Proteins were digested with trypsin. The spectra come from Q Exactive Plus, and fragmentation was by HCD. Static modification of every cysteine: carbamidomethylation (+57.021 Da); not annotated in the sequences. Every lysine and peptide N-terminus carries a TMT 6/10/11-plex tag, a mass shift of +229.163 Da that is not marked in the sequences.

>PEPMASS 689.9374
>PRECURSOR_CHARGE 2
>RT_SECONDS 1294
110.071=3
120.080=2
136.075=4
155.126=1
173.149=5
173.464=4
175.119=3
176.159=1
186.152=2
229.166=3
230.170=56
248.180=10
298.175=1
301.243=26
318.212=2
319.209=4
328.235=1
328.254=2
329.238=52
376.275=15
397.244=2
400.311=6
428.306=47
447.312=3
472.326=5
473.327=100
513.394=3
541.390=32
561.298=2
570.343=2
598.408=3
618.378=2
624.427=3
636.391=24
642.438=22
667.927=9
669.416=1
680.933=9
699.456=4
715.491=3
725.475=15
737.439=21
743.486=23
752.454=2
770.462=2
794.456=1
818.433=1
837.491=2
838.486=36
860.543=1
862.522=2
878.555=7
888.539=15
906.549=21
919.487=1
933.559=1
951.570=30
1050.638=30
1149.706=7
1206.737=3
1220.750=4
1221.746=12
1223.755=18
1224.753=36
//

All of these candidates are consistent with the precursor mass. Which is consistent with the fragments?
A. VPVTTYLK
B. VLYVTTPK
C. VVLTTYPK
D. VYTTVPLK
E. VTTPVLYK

Select C (VVLTTYPK). Looking at matched b and y ions, we get 3 for A, 5 for B, 13 for C, 3 for D and 3 for E.

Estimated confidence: 99%
Fragment assignments:
* 136.075 = Imm-Y
* 230.170 = cleaved tag
* 301.243 = a1
* 329.238 = b1
* 376.275 = y1
* 400.311 = a2
* 428.306 = b2
* 473.327 = y2
* 513.394 = a3
* 541.390 = b3
* 618.378 = y3-H2O
* 624.427 = b4-H2O
* 636.391 = y3
* 642.438 = b4
* 680.933 = p-H2O++
* 715.491 = a5
* 725.475 = b5-H2O
* 737.439 = y4
* 743.486 = b5
* 838.486 = y5
* 878.555 = a6
* 888.539 = b6-H2O
* 906.549 = b6
* 933.559 = y6-H2O
* 951.570 = y6
* 1050.638 = y7